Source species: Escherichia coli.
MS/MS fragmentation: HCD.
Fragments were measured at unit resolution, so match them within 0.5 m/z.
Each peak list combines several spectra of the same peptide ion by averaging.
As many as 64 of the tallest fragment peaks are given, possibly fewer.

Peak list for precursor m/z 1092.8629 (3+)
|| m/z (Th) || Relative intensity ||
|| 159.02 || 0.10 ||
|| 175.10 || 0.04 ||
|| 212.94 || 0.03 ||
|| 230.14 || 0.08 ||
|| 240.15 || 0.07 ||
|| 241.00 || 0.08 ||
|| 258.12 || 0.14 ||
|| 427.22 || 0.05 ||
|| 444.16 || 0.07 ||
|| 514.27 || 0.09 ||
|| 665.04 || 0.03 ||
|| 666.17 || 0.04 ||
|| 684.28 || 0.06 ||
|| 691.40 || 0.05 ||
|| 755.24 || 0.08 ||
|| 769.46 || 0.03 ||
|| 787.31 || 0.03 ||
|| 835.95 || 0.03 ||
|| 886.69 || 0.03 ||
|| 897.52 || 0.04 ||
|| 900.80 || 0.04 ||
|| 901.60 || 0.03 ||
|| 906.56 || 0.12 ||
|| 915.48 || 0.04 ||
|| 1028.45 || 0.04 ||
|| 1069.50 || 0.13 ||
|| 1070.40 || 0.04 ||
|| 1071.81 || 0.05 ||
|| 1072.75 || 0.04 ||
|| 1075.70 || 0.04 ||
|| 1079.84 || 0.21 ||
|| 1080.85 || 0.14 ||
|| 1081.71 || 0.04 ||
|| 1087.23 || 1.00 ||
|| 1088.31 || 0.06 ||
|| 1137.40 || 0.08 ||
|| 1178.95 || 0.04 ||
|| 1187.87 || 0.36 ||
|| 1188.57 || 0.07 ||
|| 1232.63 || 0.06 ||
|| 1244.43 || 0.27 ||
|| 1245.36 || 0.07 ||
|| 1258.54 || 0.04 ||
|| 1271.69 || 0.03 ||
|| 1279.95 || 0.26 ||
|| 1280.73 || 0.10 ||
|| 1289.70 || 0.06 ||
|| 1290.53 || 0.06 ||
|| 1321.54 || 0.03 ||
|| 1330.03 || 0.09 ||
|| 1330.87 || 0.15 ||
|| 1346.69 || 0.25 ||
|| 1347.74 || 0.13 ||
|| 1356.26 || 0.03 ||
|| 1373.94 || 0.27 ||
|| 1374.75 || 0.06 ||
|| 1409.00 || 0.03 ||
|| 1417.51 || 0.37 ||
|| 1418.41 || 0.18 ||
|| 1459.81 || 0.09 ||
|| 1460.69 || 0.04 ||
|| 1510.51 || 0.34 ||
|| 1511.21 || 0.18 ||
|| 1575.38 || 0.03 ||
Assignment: QEWSSTAITDRPTVNMLGGYYSQQQFLR, high, 99%
Monoisotopic mass: 3275.5670 Da; Explained intensity: 71%; Backbone bonds with an ion: 17 of 27; Protein's organism: Escherichia coli; Residues the ladder does not order: Q1-E2, R11-M16, S22-Q23, Q24-L27
Fragment assignments: immonium W (159.02); y1 (175.10); a2 (230.14); b2-H2O (240.15); b2 (258.12); b3-NH3 (427.22); b3 (444.16); b4-NH3 (514.27); y5 (691.40); y7 (906.56); y8 (1069.50); y8 isotope (1070.40); y18(2+) (1079.84); precursor-H2O(3+) (1087.23); y19(2+) (1137.40); y20(2+) (1187.87); y9 (1232.63); y21(2+) (1244.43); b11-NH3 (1258.54); y10-H2O (1271.69); y22(2+) (1279.95); y10 (1289.70); y10 isotope (1290.53); y23(2+) (1330.03); y11 (1346.69); y11 isotope (1347.74); y24(2+) (1373.94); y25(2+) (1417.51); y12 (1459.81); y12 isotope (1460.69); y26(2+) (1510.51)